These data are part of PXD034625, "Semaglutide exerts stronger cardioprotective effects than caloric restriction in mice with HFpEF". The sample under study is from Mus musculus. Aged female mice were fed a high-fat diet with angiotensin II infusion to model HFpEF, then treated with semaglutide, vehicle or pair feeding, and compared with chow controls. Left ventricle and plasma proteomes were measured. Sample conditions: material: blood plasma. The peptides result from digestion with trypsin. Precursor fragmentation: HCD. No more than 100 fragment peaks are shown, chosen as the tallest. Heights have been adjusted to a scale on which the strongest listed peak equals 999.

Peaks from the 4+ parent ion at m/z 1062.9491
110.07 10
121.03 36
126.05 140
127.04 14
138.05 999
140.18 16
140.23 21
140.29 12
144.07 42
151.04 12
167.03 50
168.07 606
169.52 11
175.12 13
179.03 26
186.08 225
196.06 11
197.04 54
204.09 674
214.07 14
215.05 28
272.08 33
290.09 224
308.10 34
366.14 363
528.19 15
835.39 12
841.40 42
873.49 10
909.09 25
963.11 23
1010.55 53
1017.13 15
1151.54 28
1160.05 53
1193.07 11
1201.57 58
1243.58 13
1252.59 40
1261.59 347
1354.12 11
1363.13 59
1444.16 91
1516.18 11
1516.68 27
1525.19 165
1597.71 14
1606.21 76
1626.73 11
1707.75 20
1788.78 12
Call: unassigned
Neutral mass: 4247.767 Da